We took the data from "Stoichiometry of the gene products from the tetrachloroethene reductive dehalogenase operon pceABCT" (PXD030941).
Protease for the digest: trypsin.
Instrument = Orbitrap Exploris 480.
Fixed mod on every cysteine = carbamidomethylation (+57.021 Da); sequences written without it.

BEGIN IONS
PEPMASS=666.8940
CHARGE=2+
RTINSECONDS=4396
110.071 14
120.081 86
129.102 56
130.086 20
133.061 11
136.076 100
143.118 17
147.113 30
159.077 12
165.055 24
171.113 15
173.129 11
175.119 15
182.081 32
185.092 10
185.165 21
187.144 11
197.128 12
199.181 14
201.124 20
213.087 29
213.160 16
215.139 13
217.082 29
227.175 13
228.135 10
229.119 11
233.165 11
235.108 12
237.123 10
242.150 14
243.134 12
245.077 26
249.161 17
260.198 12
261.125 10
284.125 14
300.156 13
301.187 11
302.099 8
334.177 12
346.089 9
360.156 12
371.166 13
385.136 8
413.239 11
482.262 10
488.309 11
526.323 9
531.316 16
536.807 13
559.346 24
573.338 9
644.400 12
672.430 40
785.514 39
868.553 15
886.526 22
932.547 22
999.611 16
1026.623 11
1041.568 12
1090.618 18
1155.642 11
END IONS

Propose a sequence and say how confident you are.
VAYLEIIGLVDK 99%

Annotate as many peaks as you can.
mz,ion
136.08,Imm-Y
129.10,y1-H2O
147.11,y1
886.53,y8
130.09,y1-NH3
143.12,a2
531.32,y5
999.61,y9
171.11,b2
644.40,y6
334.18,b3
413.24,EIIG internal
Likely also present: DEGTM[+15.9949]ILADLIK, charge 2, m/z 667.85; its peaks: b2 245.08, y2 260.20, b3 302.10, y4 488.31, y5 559.35, y6 672.43, y7 785.51, y8 932.55, y10 1090.62